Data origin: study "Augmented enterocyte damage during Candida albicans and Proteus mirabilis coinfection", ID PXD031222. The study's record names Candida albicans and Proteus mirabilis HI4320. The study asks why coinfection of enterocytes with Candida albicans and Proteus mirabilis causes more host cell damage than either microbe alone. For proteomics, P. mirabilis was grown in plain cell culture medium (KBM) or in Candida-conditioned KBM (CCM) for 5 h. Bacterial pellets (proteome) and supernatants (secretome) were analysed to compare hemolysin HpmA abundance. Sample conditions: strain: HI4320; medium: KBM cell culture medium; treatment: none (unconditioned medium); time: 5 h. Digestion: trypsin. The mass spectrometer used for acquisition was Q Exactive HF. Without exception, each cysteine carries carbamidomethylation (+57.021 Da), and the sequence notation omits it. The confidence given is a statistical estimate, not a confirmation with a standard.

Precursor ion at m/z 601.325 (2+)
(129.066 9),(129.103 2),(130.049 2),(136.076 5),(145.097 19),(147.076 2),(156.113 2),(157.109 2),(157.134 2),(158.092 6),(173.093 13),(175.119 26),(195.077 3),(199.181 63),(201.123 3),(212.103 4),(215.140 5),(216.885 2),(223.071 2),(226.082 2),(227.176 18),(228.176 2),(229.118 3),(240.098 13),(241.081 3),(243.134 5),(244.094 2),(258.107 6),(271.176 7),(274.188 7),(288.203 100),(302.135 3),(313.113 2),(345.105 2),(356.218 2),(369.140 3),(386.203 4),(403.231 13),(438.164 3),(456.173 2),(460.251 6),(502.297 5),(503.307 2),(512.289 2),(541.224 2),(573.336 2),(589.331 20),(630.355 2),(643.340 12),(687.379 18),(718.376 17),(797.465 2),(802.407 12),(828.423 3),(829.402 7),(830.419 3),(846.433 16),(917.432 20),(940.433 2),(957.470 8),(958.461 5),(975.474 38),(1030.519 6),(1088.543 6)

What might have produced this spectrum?
#1 IIEQESVDLR: 0.99

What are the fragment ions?
175.119 (y1), 288.203 (y2), 403.231 (y3), 502.297 (y4), 589.331 (y5), 718.376 (y6), 846.433 (y7), 975.474 (y8), 227.176 (b2), 356.218 (b3), 157.109 (y1-H2O), 158.092 (y1-NH3), 271.176 (y2-NH3), 386.203 (y3-NH3), 828.423 (y7-H2O), 829.402 (y7-NH3), 957.470 (y8-H2O), 199.181 (a2), 201.123 (internal-DL-CO), 215.140 (internal-IE-CO), 229.118 (internal-DL), 240.098 (internal-EQ-H2O), 243.134 (internal-IE), 258.107 (internal-EQ), 302.135 (internal-SVD)

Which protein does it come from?
Translation initiation factor IF-2 (infB, B4F2B9, Proteus mirabilis), residues 783 to 792.

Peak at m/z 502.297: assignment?
That peak, m/z 502.297, is y4: the last 4 residues (VDLR), charge 1+.

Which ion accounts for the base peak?
Assignment for m/z 288.203: y2, i.e. the last 2 residues (LR), charge 1+.

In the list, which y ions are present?
y1, y2, y3, y4, y5, y6, y7 and y8.